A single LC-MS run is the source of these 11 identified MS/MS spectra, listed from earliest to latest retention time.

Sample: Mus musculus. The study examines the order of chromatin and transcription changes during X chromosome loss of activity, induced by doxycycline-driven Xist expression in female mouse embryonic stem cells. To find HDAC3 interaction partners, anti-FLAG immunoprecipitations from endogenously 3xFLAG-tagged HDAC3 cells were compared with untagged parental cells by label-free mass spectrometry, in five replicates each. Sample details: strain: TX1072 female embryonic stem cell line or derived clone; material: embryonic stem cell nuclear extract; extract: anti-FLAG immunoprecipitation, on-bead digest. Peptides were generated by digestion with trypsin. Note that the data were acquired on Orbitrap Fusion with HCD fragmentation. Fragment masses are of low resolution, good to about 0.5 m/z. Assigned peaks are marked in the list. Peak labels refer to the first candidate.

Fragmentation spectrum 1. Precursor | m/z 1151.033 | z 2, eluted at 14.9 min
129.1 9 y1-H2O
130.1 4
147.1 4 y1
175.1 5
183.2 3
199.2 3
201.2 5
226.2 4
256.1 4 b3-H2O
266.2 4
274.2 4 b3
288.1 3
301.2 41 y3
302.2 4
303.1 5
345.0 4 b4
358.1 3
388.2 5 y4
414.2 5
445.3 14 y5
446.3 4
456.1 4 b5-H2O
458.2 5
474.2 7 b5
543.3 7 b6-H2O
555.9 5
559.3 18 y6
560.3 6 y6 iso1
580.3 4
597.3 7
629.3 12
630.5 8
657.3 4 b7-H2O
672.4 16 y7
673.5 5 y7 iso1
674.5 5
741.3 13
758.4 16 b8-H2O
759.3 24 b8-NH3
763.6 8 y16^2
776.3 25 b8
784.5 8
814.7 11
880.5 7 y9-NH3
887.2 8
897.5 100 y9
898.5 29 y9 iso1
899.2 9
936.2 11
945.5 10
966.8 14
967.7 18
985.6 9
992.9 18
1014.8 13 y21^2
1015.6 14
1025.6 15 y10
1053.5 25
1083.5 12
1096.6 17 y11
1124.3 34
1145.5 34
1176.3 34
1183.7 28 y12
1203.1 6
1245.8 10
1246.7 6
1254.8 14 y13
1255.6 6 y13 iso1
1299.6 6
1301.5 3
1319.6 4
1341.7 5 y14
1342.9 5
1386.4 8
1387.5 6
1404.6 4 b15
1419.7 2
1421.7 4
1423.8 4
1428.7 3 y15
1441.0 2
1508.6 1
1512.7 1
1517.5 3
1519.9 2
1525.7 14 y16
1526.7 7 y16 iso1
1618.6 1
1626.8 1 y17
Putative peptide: GSEAESNTPSSASAQPQLNGSPGK
Reliability: high, 99%
Alternative assignments: nothing close

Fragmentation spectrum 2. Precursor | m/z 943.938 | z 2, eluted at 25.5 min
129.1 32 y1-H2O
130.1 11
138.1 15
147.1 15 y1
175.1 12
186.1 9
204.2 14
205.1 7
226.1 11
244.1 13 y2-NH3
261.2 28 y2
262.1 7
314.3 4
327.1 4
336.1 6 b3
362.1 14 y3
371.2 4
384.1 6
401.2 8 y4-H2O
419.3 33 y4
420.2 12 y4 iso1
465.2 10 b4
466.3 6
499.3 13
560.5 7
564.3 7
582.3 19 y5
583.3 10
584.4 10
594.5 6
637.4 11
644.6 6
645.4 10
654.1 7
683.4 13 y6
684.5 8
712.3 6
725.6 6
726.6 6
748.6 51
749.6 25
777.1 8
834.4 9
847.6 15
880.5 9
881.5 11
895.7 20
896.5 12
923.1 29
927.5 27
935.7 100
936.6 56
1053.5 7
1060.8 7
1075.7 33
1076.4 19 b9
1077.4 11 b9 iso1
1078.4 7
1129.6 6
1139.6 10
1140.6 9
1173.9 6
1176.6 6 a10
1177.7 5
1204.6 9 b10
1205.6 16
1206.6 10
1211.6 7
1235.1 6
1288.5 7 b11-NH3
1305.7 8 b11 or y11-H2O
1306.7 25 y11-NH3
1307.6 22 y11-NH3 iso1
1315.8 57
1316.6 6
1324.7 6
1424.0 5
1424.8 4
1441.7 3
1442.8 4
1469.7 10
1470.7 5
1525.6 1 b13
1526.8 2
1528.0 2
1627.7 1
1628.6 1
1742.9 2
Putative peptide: TCMEVLRENQTYGTNK
Reliability: high, 99%
Alternative assignments: nothing close

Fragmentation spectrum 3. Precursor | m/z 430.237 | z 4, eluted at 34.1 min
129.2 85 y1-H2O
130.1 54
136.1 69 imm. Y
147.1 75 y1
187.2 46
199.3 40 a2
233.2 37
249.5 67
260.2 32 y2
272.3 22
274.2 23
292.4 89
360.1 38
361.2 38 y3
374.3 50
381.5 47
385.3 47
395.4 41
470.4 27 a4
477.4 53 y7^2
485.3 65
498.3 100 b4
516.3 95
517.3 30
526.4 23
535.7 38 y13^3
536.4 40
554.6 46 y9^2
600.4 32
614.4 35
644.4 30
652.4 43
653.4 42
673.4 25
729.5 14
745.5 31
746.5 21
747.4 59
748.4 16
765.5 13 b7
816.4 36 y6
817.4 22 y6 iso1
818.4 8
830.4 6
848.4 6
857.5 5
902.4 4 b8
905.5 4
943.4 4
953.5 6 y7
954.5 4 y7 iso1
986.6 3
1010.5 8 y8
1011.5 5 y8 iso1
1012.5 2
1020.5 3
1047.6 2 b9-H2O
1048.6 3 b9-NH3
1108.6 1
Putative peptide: LIRDLPGHYYETLK
Reliability: high, 99%
Alternative assignments: nothing close

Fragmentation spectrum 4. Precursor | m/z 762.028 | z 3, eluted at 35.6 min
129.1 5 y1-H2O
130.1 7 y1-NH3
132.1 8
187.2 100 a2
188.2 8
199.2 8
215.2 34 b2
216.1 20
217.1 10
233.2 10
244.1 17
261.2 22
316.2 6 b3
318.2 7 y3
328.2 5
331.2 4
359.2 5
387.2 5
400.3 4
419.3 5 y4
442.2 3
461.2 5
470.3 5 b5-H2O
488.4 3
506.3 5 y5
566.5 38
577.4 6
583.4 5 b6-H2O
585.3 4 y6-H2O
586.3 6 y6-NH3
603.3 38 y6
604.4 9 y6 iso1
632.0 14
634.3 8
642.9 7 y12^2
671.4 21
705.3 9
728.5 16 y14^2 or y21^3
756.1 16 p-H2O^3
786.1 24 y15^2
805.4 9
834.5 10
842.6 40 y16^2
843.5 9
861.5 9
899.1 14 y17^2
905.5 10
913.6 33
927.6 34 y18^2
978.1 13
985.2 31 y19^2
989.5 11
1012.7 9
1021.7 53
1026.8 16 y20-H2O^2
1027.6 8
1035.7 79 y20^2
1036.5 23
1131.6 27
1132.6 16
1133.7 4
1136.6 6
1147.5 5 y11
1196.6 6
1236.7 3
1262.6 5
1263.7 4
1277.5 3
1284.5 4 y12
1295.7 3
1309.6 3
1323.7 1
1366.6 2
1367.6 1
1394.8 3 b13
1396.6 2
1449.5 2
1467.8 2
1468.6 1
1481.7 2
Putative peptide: TLTDGLLDGNHEQESAPSTNGK
Reliability: high, 99%
Alternative assignments: nothing close

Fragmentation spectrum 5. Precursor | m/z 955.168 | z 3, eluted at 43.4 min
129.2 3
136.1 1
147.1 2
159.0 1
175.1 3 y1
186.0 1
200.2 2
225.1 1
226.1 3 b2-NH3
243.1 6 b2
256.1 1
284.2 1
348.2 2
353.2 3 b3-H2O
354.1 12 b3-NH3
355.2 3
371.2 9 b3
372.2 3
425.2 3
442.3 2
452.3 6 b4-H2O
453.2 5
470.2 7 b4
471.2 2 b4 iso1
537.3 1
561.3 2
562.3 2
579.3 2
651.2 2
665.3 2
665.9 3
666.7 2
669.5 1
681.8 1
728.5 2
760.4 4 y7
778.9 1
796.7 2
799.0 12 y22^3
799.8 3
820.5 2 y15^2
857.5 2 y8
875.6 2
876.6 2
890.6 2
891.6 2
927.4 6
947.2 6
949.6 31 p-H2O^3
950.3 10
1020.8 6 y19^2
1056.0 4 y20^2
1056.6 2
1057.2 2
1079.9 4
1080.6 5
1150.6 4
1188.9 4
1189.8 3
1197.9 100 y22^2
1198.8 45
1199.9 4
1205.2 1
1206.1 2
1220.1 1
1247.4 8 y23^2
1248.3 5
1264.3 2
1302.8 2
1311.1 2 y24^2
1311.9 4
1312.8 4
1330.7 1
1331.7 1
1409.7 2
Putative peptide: QNQVPWASISLRPTQGDKPQTSAPTR
Reliability: fairly high, 90%
Alternative assignments: nothing close

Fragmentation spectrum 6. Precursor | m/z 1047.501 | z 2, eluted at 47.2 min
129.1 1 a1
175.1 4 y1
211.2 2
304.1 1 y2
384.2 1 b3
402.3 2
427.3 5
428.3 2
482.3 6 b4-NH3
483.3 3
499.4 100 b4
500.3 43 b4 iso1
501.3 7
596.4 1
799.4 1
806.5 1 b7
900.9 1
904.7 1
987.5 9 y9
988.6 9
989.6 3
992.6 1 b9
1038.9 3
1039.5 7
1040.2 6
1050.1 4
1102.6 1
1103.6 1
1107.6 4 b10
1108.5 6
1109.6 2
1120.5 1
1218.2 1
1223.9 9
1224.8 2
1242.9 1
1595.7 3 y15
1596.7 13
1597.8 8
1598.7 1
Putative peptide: RVQDPPLGEDGSSAFFSER
Reliability: fairly high, 90%
Alternative assignments: nothing close

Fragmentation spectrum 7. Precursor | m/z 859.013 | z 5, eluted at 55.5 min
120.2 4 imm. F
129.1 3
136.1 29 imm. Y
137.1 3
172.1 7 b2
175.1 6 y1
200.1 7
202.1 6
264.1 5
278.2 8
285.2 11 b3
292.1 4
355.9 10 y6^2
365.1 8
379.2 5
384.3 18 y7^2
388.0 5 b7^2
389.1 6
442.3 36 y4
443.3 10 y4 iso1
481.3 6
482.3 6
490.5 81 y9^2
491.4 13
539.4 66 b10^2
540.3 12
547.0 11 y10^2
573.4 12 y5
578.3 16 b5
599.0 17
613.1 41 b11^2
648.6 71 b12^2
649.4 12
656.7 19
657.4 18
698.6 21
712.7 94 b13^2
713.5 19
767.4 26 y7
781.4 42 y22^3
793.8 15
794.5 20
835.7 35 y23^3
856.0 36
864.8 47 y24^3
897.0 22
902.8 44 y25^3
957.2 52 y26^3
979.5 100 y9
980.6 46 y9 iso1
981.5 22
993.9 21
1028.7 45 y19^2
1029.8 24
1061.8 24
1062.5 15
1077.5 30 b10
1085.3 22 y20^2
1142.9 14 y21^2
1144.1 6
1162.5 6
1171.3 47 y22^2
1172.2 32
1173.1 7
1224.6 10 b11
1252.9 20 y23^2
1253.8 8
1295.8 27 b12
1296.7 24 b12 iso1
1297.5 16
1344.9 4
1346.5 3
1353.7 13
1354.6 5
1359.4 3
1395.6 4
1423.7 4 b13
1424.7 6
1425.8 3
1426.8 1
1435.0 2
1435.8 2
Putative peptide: NGLHRPVSTDFAQYNSYGDISGGVRDYQTLPDGHMPAVR
Reliability: high, 99%
Alternative assignments: nothing close

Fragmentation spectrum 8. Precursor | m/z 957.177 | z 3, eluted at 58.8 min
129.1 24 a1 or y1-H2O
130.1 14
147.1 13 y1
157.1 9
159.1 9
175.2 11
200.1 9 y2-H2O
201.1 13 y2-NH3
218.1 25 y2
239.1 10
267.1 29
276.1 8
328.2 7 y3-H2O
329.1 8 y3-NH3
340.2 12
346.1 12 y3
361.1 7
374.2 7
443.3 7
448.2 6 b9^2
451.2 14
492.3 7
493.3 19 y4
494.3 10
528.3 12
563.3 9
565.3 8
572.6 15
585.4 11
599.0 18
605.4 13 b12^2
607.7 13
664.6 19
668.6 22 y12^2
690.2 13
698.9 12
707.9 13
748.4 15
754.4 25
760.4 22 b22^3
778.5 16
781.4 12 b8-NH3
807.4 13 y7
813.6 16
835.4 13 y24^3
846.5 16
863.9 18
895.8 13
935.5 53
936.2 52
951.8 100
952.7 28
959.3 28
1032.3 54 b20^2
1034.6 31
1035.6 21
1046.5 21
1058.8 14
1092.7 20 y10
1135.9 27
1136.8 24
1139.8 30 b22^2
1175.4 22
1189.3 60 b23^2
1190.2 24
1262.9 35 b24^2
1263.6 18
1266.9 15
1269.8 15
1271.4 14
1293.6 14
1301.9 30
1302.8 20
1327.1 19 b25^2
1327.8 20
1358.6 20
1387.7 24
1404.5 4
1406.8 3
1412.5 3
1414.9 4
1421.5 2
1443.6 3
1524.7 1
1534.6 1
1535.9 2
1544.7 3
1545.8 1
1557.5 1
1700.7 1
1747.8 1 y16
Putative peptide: RIPSAVSSPLNSPLDRSGIDNTVFQAK
Reliability: fairly high, 90%
Alternative assignments: nothing close

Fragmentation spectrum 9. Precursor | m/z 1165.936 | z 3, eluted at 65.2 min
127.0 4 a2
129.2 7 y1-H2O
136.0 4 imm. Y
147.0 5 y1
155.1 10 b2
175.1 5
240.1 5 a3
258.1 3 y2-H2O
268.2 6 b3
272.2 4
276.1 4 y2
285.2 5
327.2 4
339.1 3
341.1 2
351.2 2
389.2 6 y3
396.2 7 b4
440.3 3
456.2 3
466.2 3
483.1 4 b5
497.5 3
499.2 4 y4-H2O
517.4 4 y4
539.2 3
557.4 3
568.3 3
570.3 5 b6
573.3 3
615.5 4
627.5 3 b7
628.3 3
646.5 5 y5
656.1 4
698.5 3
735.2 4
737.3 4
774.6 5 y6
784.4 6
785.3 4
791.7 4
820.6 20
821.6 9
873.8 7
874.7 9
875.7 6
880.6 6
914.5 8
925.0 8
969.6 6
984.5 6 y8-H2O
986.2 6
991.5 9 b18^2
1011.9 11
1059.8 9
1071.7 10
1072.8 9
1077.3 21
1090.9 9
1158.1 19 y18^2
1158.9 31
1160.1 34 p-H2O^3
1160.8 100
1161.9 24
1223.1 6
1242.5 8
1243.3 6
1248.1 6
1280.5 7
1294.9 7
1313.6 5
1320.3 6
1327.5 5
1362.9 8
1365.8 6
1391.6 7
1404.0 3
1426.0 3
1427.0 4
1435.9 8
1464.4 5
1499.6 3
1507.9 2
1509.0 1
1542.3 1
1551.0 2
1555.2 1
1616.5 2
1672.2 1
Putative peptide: GPIQSSGPTIQDYLNRPRPTWEEVKEQLEK
Reliability: high, 99%
Alternative assignments: nothing close

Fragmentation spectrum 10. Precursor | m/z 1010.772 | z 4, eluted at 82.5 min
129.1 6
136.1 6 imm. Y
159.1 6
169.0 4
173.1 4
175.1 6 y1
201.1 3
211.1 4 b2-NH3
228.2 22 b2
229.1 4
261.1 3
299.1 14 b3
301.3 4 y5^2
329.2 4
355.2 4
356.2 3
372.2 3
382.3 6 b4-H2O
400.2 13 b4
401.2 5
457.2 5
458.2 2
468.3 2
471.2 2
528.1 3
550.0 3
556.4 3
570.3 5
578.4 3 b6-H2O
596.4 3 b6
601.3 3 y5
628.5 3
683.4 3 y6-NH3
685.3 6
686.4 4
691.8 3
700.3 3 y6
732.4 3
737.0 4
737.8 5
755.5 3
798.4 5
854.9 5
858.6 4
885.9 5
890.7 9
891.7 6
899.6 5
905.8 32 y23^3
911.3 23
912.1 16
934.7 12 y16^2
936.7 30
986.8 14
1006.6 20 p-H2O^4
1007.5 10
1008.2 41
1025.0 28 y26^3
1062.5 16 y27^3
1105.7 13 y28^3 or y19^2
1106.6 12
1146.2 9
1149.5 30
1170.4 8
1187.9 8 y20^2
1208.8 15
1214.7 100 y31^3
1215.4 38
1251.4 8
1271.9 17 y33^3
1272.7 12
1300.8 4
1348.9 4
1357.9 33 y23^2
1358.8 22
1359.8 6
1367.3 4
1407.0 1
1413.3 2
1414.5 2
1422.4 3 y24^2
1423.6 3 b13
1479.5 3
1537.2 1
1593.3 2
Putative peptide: VQATPVMELDLEPQDYDLDISRELSKPEKVSIPER
Reliability: high, 99%
Alternative assignments: nothing close

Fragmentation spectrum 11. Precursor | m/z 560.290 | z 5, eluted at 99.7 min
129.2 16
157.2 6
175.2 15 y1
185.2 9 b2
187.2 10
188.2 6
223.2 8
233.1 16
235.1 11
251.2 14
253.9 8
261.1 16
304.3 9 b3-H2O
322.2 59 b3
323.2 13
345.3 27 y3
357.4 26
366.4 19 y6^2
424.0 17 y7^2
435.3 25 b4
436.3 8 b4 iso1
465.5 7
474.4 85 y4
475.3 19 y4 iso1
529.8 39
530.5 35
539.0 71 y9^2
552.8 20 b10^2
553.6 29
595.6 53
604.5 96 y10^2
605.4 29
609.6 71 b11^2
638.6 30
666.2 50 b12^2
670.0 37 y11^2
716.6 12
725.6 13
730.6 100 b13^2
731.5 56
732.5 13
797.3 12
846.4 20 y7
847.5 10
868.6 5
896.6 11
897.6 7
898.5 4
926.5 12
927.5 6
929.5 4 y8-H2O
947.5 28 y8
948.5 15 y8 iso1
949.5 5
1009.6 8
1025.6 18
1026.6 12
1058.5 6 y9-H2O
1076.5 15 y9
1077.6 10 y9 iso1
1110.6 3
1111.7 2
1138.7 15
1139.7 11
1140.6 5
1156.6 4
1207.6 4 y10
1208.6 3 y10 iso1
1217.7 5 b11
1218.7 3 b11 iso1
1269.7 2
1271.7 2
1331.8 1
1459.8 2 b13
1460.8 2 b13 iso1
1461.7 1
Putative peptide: ALHLVEDLRGLLEMMETDEKEGLR
Reliability: high, 99%
Alternative assignments: nothing close